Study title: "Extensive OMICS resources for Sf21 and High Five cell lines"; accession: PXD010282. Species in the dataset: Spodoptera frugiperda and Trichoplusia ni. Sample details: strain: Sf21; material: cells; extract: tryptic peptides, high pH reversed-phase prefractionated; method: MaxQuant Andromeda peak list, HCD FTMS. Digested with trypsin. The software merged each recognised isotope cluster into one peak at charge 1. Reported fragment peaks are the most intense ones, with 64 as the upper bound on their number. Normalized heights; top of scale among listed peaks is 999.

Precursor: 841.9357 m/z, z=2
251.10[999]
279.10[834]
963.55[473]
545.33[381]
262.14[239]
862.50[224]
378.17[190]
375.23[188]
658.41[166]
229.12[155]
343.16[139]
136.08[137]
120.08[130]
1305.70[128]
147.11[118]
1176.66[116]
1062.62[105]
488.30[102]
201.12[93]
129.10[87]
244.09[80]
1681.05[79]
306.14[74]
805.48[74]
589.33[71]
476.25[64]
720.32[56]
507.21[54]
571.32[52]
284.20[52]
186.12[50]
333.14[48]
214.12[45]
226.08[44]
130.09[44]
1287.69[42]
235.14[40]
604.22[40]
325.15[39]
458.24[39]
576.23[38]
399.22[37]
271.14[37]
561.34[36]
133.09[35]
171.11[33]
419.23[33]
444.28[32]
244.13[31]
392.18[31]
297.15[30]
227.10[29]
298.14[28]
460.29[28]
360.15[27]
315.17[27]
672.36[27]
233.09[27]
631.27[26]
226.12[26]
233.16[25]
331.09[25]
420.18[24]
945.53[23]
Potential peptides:
* DYVENVTGFIGLLDK: 99%
Modifications: none; Elemental formula: C77H119N17O25; Calculated monoisotopic mass: 1681.8563 Da; Cleavages seen: 13 of 14; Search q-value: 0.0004
Peak assignments:
ion	m/z
Imm-F	120.08
y(1)-H2O	129.10
y(1)-NH3	130.09
Imm-Y	136.08
y(1)	147.11
int(IG)	171.11
int(NV-CO)	186.12
int(VT)	201.12
int(NV)	214.12
int(EN-H2O)	226.08
int(VE)	229.12
int(EN)	244.09
y(2)-H2O	244.13
a(2)	251.10
y(2)	262.14
b(2)	279.10
int(IGL)	284.20
int(NVT-H2O)	297.15
int(TGF)	306.14
int(NVT)	315.17
int(VEN-H2O)	325.15
int(VEN)	343.16
b(3)-H2O	360.15
y(3)	375.23
b(3)	378.17
int(YVE)	392.18
int(GLLD)	399.22
int(TGFI)	419.23
y(4)	488.30
b(4)	507.21
y(5)	545.33
b(5)-NH3	604.22
y(6)	658.41
b(6)	720.32
y(7)	805.48
y(8)	862.50
y(9)-H2O	945.53
y(9)	963.55
y(10)	1062.62
y(11)	1176.66
y(12)-H2O	1287.69
y(12)	1305.70